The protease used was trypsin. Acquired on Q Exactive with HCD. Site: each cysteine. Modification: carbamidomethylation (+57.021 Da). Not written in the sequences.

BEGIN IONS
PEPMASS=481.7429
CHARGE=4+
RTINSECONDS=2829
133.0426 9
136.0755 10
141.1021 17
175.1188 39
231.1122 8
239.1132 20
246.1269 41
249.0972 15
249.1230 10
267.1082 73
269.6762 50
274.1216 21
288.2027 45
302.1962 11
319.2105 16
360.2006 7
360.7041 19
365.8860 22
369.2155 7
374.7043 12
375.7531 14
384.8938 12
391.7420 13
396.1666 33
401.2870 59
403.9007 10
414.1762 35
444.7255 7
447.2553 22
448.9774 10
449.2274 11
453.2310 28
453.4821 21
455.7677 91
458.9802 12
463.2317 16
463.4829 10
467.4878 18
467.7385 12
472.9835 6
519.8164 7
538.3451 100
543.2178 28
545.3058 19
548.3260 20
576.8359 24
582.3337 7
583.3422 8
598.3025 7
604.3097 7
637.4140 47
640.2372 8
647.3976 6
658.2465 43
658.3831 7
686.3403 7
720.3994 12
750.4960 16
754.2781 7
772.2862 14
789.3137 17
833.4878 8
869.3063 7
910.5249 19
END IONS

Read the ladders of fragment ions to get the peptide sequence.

The 4+ precursor at m/z 481.7429 corresponds to a neutral mass of 1922.942 Da.

y ions, from the C-terminus, starting at water plus a proton (19.018):
y1 175.1188: +156.1010 = R
y2 288.2027: +113.0839 = L/I
y3 401.2870: +113.0843 = L/I
y4 538.3451: +137.0581 = H
y5 637.4140: +99.0689 = V
y6 750.4960: +113.0820 = L/I
y7 910.5249: +160.0289 = C(+57.02)
Step from the last y ion to MH+: 1013.42 = a stretch that the mass alone does not identify

b series (read from the N-terminus; start 1.007, a proton):
b2 267.1082: +266.1009 = a gap that could be E + H
b3 414.1762: +147.0680 = F
b4 543.2178: +129.0416 = E
b5 658.2465: +115.0287 = D
b6 772.2862: +114.0397 = N

Between the cleavages of b 772.2862 and y 910.5249, by the precursor mass: 242.15 = a gap that could be E + L/I, or K + N

What the steps support is <gap 266.1009>FEDN<gap 242.15>CLVHLLR; they leave the rest open. Each L may be isoleucine.

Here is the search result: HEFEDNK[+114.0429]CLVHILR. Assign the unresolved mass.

HE accounts for the 266.1009 gap (calc. 266.102).
K[+114.0429] accounts for the 242.15 gap (calc. 242.138).
Total: 1922.942 Da calculated, 1922.942 Da from the precursor.

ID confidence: 99%
Fragment assignments:
mz,ion
175.1188,y1 +R
288.2027,y2 +L
401.2870,y3 +I
538.3451,y4 +H
269.6762,y4^2
637.4140,y5 +V
319.2105,y5^2
750.4960,y6 +L
375.7531,y6^2
910.5249,y7 +C
455.7677,y7^2
576.8359,y8^2 +K[+114.0429]
384.8938,y8^3
267.1082,b2 +HE
414.1762,b3 +F
543.2178,b4 +E
658.2465,b5 +D
772.2862,b6 +N
447.2553,y7-NH3^2
249.0972,b2-H2O
396.1666,b3-H2O
640.2372,b5-H2O
754.2781,b6-H2O
239.1132,a2
246.1269,int(CL-CO)
274.1216,int(CL)
133.0426,imm. C(cam)